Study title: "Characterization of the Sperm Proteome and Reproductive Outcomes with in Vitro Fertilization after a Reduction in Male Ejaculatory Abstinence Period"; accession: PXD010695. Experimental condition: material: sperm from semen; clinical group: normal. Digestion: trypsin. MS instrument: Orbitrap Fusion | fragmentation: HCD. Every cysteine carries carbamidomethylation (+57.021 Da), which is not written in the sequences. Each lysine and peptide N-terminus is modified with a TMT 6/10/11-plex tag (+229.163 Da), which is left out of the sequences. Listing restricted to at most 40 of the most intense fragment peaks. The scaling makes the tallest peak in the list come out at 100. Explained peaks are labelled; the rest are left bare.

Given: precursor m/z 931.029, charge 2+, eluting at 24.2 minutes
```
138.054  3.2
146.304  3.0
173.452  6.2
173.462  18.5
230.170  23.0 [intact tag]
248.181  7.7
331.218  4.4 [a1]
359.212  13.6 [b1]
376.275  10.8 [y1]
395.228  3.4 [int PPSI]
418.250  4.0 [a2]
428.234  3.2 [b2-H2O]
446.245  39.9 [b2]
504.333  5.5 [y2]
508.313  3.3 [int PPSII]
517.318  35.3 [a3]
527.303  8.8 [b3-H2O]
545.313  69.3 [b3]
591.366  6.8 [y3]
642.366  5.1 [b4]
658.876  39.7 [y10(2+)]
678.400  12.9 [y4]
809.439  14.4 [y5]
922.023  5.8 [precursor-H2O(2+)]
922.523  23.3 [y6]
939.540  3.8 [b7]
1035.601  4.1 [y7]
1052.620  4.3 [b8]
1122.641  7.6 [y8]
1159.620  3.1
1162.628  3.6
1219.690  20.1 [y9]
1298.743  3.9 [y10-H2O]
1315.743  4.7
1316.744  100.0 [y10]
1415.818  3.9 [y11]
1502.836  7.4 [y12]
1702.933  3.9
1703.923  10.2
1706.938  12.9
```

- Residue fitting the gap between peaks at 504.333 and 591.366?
  The difference is 87.033, which corresponds to serine (S), residue mass 87.032.

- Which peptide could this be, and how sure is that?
  ESVPPSIIMSSQK - 99%

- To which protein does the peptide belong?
  NADH dehydrogenase [ubiquinone] 1 alpha subcomplex subunit 7 (NDUFA7, O95182), residues 62 to 74.

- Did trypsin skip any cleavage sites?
  None were missed.

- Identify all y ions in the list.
  y1, y2, y3, y4, y5, y6, y7, y8, y9, y10, y11 and y12.